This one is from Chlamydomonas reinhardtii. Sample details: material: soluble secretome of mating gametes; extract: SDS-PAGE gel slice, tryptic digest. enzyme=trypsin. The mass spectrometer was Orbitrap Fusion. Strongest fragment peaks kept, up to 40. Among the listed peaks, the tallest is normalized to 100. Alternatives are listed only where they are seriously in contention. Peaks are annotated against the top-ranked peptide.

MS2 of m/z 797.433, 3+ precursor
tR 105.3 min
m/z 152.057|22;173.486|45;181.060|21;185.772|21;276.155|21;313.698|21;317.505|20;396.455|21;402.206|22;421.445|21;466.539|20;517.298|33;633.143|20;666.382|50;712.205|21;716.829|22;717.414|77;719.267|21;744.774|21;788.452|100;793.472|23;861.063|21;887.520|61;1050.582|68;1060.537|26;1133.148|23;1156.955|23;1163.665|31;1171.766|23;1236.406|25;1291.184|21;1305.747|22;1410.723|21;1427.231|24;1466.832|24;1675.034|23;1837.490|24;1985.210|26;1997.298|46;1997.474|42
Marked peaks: 276.155 -> y2 +EK | 517.298 -> y5 +AAV | 717.414 -> y7 +SL | 788.452 -> y8 +A | 887.520 -> y9 +V | 1050.582 -> y10 +Y | 1163.665 -> y11 +I | 666.382 -> y13++ +PA
Assignment: EKLDSTAVSQPAIYVASLAAVEK (confidence 90%)
PTMs: none | Elemental formula: C106H176N26O36 | Matched intensity: 36% | Bond coverage: 8 of 22 | Source protein: Malonyl-CoA:ACP transacylase (MAT) domain-containing protein (CHLRE_14g621650v5, A0A2K3CY26) | Location: 96-118 | Measured neutral mass: 2389.277 Da